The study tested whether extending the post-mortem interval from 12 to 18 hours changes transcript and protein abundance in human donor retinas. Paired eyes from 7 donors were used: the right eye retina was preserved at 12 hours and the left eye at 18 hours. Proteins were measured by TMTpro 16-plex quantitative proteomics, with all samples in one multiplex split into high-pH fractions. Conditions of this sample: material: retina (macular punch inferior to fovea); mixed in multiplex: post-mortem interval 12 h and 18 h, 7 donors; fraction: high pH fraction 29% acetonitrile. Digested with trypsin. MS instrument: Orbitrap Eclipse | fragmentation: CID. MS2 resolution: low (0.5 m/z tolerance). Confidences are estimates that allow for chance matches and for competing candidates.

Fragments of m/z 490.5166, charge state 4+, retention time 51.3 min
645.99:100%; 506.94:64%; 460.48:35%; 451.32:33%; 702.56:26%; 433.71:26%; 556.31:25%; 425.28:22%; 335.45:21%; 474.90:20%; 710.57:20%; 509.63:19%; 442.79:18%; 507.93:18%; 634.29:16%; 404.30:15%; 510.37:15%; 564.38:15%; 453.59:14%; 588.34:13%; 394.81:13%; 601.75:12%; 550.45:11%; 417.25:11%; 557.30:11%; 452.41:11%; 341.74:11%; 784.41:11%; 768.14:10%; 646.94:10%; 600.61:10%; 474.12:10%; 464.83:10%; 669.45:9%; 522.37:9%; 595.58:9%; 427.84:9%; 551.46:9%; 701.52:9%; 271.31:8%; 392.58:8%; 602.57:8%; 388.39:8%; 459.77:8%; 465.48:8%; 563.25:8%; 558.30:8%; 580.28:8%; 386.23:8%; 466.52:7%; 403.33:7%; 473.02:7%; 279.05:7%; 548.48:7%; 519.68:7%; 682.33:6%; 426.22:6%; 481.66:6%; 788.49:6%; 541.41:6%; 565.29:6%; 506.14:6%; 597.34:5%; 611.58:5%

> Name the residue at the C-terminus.
R = arginine.

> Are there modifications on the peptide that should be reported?
Yes, it carries a TMTpro tag on the N-terminus, carbamidomethylation on C1 and a TMTpro tag on K3.

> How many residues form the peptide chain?
The peptide is 10 residues long.

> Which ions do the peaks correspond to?
335.45 y5 2+; 425.28 y3; 426.22 y3 13C; 506.94 b3 2+; 556.31 y4; 557.30 y4 13C; 580.28 b2; 588.34 b4 2+; 645.99 b5 2+; 669.45 y5; 702.56 b6 2+; 768.14 b7 2+; 784.41 y6

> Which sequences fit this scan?
(tmtpro)-C(cam)DK(tmtpro)YDIMHLR - confident, 99%